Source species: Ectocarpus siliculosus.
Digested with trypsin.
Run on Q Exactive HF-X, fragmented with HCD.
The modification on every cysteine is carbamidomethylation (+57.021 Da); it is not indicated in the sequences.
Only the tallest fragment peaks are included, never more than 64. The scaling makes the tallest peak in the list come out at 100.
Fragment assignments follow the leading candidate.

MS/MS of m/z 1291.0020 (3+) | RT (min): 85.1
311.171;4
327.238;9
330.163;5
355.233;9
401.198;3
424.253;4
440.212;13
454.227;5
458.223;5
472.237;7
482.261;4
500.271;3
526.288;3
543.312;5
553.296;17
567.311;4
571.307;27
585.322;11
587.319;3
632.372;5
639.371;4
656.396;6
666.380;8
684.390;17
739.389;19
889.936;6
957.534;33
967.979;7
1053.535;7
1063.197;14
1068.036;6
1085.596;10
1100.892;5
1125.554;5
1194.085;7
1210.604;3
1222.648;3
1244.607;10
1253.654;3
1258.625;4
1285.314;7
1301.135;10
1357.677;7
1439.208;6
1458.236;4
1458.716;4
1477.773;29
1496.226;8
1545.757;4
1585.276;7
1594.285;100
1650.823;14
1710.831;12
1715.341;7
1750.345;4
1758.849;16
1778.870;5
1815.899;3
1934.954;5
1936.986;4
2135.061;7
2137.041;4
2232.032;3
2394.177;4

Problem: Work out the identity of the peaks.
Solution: 632.37 = y6; 957.53 = y9 +PVE; 1085.60 = y10 +Q; 543.31 = y10²⁺; 1222.65 = y11 +H; 1477.77 = y14 +GPT; 739.39 = y14²⁺; 1778.87 = y17 +GED; 889.94 = y17²⁺; 1934.95 = y19 +GV; 967.98 = y19²⁺; 2135.06 = y21 +SI; 1068.04 = y21²⁺; 1125.55 = y22²⁺ +D; 1194.09 = y23²⁺ +H; 1244.61 = y24²⁺ +T; 1301.14 = y25²⁺ +L; 1357.68 = y26²⁺ +I; 1439.21 = y27²⁺ +Y; 1496.23 = y28²⁺ +N; 1545.76 = y29²⁺ +V; 1594.29 = y30²⁺ +P; 1650.82 = y31²⁺ +L; 1715.34 = y32²⁺ +E; 1758.85 = y33²⁺ +S; 355.23 = b4; 571.31 = b6 +SE; 684.39 = b7 +L; 2394.18 = b23; 1585.28 = y30-H2O²⁺; 1750.35 = y33-NH3²⁺; 424.25 = b5-H2O; 553.30 = b6-H2O; 666.38 = b7-H2O; 1253.65 = b12-NH3; 327.24 = a4; 656.40 = a7; 1285.31 = p-NH3³⁺; 311.17 = internal-PVN; 330.16 = internal-LSE; 454.23 = internal-QPVE; 526.29 = internal-PVETV; 587.32 = internal-PVNYI

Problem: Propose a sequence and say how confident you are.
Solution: VAALSELPVNYILTHDSIGVGEDGPTHQPVETVSGLR, probability 99%

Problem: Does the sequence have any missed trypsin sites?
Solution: None.

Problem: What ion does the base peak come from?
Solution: m/z 1594.285 = y30²⁺; the last 30 residues (PVNYILTHDSIGVGEDGPTHQPVETVSGLR), charge 2+.

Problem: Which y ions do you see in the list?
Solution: y6, y9, y10, y11, y14, y17, y19, y21, y22, y23, y24, y25, y26, y27, y28, y29, y30, y31, y32 and y33.

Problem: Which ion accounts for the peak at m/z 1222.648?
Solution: m/z 1222.648 is labelled y11, which refers to the last 11 residues (HQPVETVSGLR), charge 1+.